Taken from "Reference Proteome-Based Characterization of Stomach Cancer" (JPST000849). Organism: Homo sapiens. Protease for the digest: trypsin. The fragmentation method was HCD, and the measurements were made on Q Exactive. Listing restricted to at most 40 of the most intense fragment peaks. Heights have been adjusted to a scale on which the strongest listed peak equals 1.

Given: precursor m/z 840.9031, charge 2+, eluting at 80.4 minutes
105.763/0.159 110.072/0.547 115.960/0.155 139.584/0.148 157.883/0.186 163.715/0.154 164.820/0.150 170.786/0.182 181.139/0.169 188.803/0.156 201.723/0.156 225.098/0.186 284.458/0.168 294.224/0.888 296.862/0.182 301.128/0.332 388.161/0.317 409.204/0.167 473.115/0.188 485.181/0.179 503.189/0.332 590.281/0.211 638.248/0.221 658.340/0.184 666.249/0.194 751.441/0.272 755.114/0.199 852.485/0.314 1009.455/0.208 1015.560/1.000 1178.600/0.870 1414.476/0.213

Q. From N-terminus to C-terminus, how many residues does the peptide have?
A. 13 residues in total.

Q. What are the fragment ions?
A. y1 +R[+6.0201] 181.14 | y2 +L 294.22 | y6 751.44 | y7 +T 852.49 | y8 +Y 1015.56 | y9 +Y 1178.60 | y10 2+ +H 658.34 | b4 503.19 | b5 +Y 666.25 | b4-H2O 485.18 | int(SH) 225.10 | int(HY) 301.13 | int(YSH) 388.16 | imm. H 110.07

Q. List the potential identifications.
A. DYSHYYTTIQDLR[+6.0201]
Certainty: 99%

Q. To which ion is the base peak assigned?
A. The ion y8 gives the peak at m/z 1015.560; it corresponds to the last 8 residues (YTTIQDLR), charge 1+.

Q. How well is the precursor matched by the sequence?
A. The calculated m/z comes out at 840.9016, for an error of +1.8 ppm.